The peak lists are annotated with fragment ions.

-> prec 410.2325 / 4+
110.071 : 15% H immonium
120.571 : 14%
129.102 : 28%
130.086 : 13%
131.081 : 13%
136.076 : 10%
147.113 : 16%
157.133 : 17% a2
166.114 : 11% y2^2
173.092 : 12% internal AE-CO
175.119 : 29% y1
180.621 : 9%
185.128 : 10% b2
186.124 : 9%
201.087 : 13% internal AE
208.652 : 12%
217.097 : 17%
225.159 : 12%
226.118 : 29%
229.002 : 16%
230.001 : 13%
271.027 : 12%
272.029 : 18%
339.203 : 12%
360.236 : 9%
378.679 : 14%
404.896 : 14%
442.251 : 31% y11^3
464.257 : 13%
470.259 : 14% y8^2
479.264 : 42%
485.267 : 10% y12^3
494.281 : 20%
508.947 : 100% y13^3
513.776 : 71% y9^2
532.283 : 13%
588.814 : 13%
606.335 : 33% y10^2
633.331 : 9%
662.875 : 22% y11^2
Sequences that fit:
  IAELK(+57.02)SSIAAHERR (confidence 0.90)
Modified residues: carbamidomethylation on K5 | Error: -0.0 ppm | Intensity explained: 49% | From protein: Chromosome condensation protein dpy-27 (dpy-27, P48996) | Residues: 843-856 | Species: Caenorhabditis elegans | Precursor neutral mass: 1636.901 Da

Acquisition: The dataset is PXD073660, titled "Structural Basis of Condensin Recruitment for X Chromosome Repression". Biological source: Caenorhabditis elegans. Sample conditions: treatment: BS3 cross-linking; dose: 0.5 mM BS3; extract: in-gel trypsin digest of cross-linked bands. Cleaved with trypsin. Measured on Orbitrap Ascend.